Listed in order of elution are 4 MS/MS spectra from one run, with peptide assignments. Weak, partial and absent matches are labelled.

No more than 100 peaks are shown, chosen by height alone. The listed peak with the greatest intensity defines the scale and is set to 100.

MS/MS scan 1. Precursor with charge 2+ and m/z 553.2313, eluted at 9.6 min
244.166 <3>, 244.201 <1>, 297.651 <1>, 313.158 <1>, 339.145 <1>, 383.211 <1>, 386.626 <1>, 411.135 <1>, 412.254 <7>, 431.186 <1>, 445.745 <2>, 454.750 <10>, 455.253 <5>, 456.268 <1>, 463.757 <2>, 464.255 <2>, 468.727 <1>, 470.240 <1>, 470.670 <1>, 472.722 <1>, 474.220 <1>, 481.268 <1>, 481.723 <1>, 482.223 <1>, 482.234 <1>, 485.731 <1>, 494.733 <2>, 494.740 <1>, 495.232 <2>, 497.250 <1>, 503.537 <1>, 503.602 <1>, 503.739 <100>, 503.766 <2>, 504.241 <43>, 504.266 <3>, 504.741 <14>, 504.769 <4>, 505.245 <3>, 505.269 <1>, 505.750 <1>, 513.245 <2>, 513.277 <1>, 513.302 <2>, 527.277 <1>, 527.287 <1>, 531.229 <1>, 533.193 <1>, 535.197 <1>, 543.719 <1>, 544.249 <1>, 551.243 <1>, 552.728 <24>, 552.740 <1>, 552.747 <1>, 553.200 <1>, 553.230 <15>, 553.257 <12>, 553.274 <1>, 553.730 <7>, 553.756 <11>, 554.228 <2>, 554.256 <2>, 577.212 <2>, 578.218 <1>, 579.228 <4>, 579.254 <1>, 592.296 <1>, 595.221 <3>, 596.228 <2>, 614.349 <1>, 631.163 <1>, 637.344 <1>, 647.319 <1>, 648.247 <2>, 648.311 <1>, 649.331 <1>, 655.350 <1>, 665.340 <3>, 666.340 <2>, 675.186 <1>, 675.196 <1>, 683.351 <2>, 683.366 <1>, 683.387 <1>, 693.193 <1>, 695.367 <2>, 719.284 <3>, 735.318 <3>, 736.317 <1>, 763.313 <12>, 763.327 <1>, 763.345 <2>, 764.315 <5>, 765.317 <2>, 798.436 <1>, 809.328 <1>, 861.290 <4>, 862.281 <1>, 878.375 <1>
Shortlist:
1. S[Phospho]RGRSAS[Phospho]PK, 0.35
2. S[Phospho]RGRS[Phospho]ASPK, 0.15
3. SRGRS[Phospho]AS[Phospho]PK, 0.10
4. another sequence or form, 0.40
The peaks do not settle the modification site.
Peak assignments (best match):
precursor++: 553.23
precursor++ isotope: 553.73
y2: 244.17
precursor++ 2nd isotope: 554.23
b7: 862.28
b6-H2O++: 339.15
b8-H3PO4++: 431.19

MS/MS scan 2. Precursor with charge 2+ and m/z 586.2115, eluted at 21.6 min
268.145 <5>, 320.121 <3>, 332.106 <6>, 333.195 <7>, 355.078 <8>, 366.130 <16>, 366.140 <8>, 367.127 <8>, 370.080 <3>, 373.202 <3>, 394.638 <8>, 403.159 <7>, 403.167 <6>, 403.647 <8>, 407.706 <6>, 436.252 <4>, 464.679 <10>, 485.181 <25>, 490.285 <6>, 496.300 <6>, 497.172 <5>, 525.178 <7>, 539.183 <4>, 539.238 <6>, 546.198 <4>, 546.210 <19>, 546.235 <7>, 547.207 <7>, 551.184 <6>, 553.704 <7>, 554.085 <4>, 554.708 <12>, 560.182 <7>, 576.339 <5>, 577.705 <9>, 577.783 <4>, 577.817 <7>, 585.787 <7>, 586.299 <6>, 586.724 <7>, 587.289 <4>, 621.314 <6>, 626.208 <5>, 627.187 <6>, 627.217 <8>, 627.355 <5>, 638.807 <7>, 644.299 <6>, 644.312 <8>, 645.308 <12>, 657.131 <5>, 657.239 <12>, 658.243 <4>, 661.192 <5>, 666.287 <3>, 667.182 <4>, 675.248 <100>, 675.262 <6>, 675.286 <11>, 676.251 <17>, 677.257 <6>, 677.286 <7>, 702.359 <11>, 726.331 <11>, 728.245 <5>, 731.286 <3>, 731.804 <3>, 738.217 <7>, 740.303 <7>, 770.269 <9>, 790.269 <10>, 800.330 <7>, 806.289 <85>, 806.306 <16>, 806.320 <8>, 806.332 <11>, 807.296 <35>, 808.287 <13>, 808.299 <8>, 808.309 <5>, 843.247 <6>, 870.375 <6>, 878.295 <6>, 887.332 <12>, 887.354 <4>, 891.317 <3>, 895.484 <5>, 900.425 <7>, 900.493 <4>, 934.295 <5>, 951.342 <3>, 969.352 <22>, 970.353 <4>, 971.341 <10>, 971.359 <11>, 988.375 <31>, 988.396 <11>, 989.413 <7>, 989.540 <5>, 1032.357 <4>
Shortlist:
1. SDYMEY[Phospho]AGR, 0.99
Modifications: phosphorylation on Y6 | Formula: C46H67N12O20PS | Calculated mass: 1170.4053 Da | Mass error: +2.7 ppm
Peak assignments:
y5: 675.25
y6: 806.29
y7++: 485.18
y7: 969.35
y4: 546.21
y5 isotope: 676.25
b3: 366.13
y5-H2O: 657.24
y6-H2O++: 394.64
y6++: 403.65
y5 2nd isotope: 677.26
b5: 626.21
b4: 497.17
y5-H2O isotope: 658.24
y7 isotope: 970.35
int(DYME): 539.18
int(YMEY[Phospho]): 667.18
y7-H2O: 951.34

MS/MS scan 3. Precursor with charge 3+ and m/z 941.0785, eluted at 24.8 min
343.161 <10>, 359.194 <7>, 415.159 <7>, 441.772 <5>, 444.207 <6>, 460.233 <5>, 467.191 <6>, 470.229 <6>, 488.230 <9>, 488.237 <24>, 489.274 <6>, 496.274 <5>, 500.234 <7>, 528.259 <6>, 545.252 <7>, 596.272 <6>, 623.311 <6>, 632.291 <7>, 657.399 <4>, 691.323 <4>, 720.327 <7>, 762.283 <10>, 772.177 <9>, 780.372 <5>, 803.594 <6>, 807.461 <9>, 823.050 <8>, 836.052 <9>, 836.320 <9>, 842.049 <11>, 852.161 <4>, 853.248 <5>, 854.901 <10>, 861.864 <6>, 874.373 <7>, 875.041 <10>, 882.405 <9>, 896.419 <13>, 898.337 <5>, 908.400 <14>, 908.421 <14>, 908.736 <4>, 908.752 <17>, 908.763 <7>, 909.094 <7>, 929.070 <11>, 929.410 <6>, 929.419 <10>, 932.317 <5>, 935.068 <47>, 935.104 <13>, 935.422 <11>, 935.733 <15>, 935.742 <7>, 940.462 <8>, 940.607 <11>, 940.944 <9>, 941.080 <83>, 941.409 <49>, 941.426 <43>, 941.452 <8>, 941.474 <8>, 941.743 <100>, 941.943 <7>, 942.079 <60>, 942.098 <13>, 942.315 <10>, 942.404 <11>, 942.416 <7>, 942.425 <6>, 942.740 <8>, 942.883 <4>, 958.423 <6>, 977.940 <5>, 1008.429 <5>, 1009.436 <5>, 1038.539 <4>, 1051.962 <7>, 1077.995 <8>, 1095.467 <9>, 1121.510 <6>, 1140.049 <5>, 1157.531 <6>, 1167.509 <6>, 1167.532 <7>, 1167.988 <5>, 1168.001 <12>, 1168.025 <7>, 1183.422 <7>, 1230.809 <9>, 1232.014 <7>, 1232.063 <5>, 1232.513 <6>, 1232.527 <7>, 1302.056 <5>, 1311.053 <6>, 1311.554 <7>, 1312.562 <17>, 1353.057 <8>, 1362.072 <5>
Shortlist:
1. VTGTEGSSSTLVDY[Phospho]TSTSSTGGS[Phospho]PVRK, 0.45
2. VTGTEGSSSTLVDYTS[Phospho]TSSTGGS[Phospho]PVRK, 0.15
3. VTGTEGSSSTLVDYTSTS[Phospho]STGGS[Phospho]PVRK, 0.10
4. VTGTEGSSSTLVDYT[Phospho]STSSTGGS[Phospho]PVRK, 0.05
5. another sequence or form, 0.25
The peaks do not settle the modification site.
Peak assignments (best match):
precursor+++: 941.08
precursor+++ isotope: 941.41
precursor-H2O+++: 935.07
b5: 488.24
precursor-H3PO4+++ isotope: 908.75
y26-H3PO4++: 1312.56
precursor-H3PO4+++: 908.42
y22++ isotope: 1168.00
y20++: 1095.47
y26-NH3++: 1353.06
precursor-H3PO4+++ isotope: 908.76
y25+++: 874.37
y19++: 1051.96
precursor-H3PO4+++ 2nd isotope: 909.09
b4: 359.19
y23++: 1232.01
b7: 632.29
y25++ isotope: 1311.55
b6: 545.25
y22++: 1167.51
y25++: 1311.05
b5-H2O: 470.23
y23++ isotope: 1232.51
y7: 780.37
y18++: 1008.43
y25-H2O++: 1302.06

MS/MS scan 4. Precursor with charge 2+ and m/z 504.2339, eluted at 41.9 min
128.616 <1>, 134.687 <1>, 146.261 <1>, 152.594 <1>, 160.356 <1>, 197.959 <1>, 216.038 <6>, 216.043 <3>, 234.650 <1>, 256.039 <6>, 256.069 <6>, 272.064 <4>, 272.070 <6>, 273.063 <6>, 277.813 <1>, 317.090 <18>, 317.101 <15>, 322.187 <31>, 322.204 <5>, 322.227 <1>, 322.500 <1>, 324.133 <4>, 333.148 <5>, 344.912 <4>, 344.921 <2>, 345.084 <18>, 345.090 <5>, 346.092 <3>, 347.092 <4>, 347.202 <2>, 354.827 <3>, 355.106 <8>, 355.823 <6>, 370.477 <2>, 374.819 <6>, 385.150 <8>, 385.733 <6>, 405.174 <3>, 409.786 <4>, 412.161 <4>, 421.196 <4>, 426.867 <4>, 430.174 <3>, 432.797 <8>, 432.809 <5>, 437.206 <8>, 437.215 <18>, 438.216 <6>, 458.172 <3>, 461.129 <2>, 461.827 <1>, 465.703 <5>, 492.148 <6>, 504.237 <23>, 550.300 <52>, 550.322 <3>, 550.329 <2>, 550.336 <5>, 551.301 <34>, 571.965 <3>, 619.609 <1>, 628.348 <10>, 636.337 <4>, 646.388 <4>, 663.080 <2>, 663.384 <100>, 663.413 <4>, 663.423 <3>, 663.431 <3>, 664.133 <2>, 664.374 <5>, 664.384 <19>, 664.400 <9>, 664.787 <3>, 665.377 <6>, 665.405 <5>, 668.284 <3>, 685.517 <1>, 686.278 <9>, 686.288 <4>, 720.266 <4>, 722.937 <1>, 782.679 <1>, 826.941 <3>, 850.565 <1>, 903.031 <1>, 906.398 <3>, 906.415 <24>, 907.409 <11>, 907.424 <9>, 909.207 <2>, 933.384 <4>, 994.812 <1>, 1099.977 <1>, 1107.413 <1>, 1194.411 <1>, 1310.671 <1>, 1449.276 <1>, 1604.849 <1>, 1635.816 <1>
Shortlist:
1. TY[Phospho]LLDFR, 0.99
Modifications: phosphorylation on Y2 | Formula: C44H67N10O15P | Calculated mass: 1006.4525 Da | Mass error: +0.7 ppm
Peak assignments:
y5: 663.38
y4: 550.30
y2: 322.19
y6: 906.42
precursor++: 504.24
y3: 437.22
b2: 345.08
a2: 317.09
b5: 686.28
y6 isotope: 907.42
y3 isotope: 438.22
a3: 430.17
imm(Y(ph)): 216.04
b3: 458.17

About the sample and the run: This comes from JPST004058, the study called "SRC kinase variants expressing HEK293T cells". This one is from Homo sapiens. Experimental condition: strain: HEK293T; material: cell lysate; extract: TiO2 phosphopeptide enrichment. The sample was digested using trypsin.